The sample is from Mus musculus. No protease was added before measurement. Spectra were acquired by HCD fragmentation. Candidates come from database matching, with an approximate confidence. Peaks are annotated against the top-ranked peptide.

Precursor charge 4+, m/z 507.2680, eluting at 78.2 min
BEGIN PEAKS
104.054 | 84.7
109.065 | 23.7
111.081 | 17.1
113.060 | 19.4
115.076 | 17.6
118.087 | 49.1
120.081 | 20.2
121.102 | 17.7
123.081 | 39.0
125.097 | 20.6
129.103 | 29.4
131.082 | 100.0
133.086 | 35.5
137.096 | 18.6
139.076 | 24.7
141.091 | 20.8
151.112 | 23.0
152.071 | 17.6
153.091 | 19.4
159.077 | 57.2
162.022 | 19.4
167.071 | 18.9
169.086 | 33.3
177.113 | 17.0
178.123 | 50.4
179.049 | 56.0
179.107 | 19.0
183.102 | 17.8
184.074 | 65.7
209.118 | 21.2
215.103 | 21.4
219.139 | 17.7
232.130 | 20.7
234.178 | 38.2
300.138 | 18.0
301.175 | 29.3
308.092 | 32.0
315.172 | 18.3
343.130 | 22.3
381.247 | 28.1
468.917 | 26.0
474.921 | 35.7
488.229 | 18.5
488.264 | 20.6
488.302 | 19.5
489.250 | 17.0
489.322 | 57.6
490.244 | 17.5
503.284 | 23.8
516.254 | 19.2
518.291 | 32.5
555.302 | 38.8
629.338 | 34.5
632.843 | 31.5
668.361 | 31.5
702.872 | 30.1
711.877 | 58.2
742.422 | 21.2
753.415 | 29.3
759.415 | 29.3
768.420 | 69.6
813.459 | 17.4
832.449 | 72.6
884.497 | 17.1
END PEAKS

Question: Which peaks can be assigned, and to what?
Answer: 118.09 is y1 +V; 232.13 is y2 +N; 159.08 is b2 +SA; 516.25 is b5 +SNR; 629.34 is b6 +I; 315.17 is b6 2+; 742.42 is b7 +I; 813.46 is b8 +A; 884.50 is b9 +A; 632.84 is b12 2+ +KDH; 668.36 is b13 2+ +A; 711.88 is b14 2+ +S; 474.92 is b14 3+; 768.42 is b15 2+ +I; 832.45 is b16 2+ +Q; 555.30 is b16 3+; 215.10 is y2-NH3; 343.13 is b4-NH3; 702.87 is b14-H2O 2+; 759.42 is b15-H2O 2+; 131.08 is a2; 104.05 is Imm-M

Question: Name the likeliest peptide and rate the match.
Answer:
1. SASNRIIAAKDHASIQMNV (prob. 0.99)

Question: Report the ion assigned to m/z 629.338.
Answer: m/z 629.338 is b6: the first 6 residues (SASNRI), charge 1+.

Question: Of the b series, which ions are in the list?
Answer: b2, b5, b6, b7, b8, b9, b12, b13, b14, b15 and b16.

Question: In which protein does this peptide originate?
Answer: Small ribosomal subunit protein eS21 (Rps21, Q9CQR2), residues 18 to 36; the same sequence is also encoded elsewhere (other genes: 1).

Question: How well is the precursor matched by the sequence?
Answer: The error is +0.2 ppm relative to the theoretical m/z of 507.2679.